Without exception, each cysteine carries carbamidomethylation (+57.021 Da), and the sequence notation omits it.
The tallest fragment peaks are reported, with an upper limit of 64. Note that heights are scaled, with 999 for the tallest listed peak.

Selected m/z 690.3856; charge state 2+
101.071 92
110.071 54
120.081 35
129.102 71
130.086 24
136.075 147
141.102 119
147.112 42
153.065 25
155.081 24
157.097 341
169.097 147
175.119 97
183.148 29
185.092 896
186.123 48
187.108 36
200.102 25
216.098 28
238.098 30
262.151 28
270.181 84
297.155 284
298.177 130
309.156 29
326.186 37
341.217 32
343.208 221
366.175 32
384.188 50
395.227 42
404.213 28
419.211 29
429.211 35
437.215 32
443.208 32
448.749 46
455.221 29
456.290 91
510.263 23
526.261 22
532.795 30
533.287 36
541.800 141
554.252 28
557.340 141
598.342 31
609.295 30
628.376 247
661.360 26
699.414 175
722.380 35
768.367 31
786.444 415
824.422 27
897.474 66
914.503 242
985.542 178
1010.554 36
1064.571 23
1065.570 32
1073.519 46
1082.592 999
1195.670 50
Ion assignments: y11 1082.592, b2 185.092, y8 786.444, a2 157.097, internal-PAQ 297.155, y6 628.376, y9 914.503, y3 343.208, y10 985.542, y7 699.414, internal-PA 169.097, y11++ 541.800, y5 557.340, b3 298.177, internal-PA-CO 141.102, y1 175.119, imm(Q) 101.071, y4 456.290, a3 270.181, y9-NH3 897.474, internal-PAQS 384.188, y12 1195.670, y9-H2O++ 448.749, b4 395.227, y3-NH3 326.186, y11-NH3++ 533.287, y11-NH3 1065.570, y12++ 598.342, y11-H2O++ 532.795, internal-PAQSA 455.221, internal-QS 216.098, internal-AQ 200.102, internal-PAQSAA 526.261
ID: (+26)-SALPAQSAATLPAR
Probability: 0.85
Bond coverage: 11 of 13
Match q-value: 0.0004
Source protein: Spectrin beta chain, non-erythrocytic 1 (Sptbn1, Q62261)
Position in protein: 2177-2190
Organism: Mus musculus
Precursor neutral mass: 1378.757 Da
Order not fixed by the main ion series: S1-A2, P12-A13

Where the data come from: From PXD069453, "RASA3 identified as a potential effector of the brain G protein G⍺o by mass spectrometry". The sample originates from Mus musculus. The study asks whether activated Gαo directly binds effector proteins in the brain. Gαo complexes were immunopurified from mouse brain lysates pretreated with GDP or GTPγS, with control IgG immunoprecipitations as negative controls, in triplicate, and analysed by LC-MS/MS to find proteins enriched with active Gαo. Recorded for this sample: material: whole brain lysate immunoprecipitate; treatment: anti-Gαo IP, GDP; dose: 100 µM nucleotide; extract: gel plug in-gel tryptic digest. Digested with trypsin. The instrument was Q Exactive Plus.